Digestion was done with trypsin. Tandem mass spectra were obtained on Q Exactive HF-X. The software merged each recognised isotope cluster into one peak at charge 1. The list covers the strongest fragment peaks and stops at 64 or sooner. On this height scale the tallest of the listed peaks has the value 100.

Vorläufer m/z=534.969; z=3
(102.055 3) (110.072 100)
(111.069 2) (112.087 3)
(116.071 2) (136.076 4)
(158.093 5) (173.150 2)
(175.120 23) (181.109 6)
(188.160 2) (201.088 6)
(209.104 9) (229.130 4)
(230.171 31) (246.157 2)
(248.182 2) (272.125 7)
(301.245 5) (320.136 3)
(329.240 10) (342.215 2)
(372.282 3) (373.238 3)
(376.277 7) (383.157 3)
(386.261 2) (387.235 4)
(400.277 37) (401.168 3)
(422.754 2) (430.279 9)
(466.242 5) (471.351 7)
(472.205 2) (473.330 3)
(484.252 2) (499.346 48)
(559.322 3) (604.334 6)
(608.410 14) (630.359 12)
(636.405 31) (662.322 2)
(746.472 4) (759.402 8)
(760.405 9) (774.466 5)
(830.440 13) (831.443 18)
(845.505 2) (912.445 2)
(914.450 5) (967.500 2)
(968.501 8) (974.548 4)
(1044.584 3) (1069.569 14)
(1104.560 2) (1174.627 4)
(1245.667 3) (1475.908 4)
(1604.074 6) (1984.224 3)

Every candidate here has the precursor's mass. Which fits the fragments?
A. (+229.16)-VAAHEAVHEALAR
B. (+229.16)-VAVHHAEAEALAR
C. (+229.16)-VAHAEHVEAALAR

Final answer: B, (+229.16)-VAVHHAEAEALAR. Count the b and y ions that match: 7 for A, 17 for B and 6 for C.

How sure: 0.99
Peak labels: 110.07: immonium H | 499.35: b3 | 400.28: b2 | 636.41: b4 | 230.17: intact tag | 175.12: y1 | 608.41: a4 | 830.44: y8 | 630.36: y6 | 329.24: b1 | 430.28: y4 | 209.10: int HA | 759.40: y7 | 471.35: a3 | 272.13: int AEA | 201.09: int AE | 181.11: int HA-CO | 158.09: y1-NH3 | 301.25: a1 | 229.13: y2-NH3 | 387.24: b5^2+ | 1044.58: b8 | 559.32: y5 | 112.09: immonium R-NH3 | 102.06: immonium E | 372.28: a2 | 401.17: int AEAE | 342.22: y3-NH3 | 967.50: y9 | 484.25: y9^2+ | 422.75: b6^2+ | 1104.56: y10 | 246.16: y2